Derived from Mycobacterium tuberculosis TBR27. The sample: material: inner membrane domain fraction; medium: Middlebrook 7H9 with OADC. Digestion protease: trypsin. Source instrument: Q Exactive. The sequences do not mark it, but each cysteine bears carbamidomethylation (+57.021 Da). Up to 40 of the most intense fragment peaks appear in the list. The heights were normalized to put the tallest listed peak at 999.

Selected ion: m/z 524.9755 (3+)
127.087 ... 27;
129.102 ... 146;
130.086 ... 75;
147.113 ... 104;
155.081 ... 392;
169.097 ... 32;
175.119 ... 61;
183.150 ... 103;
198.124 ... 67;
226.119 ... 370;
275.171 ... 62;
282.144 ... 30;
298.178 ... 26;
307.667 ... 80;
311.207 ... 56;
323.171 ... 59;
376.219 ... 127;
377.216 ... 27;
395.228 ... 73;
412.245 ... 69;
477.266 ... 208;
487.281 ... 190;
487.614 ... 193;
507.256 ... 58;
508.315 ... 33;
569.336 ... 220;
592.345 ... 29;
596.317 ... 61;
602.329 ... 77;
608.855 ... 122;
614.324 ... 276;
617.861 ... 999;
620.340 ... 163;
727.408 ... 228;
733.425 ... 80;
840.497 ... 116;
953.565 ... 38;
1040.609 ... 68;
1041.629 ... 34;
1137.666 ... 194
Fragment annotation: 147.113: y1 +K, 275.171: y3 +GA, 376.219: y4 +T, 477.266: y5 +T, 614.324: y6 +H, 307.667: y6^2, 727.408: y7 +L, 840.497: y8 +L, 1040.609: y10 +SL, 1137.666: y11 +P, 569.336: y11^2, 617.861: y12^2 +P, 487.281: y15^3 +PGA, 620.340: b7, 733.425: b8 +L, 129.102: y1-H2O, 130.086: y1-NH3, 596.317: y6-H2O, 608.855: y12-H2O^2, 602.329: b7-H2O, 183.150: a2, 592.345: a7, 127.087: int(PG-CO), 155.081: int(PG), 169.097: int(AP), 226.119: int(PGA), 282.144: int(PPS), 298.178: int(PSL), 323.171: int(PGAP), 395.228: int(PPSL), 507.256: int(PGAPPS), 508.315: int(PPSLL), 377.216: y4 isotope, 487.614: y15^3 isotope, 1041.629: y10 isotope
Peptide: IPGAPPSLLLHTTGAK
Match confidence: 0.99
Also possible: -
Calculated mass: 1571.9035 Da
Error: +0.7 ppm
Matched intensity: 95%
Bond coverage: 12 of 15
Taxon: Mycobacterium tuberculosis
Observed mass: 1571.905 Da
Stretches of unproven order: P2-A4, G14-A15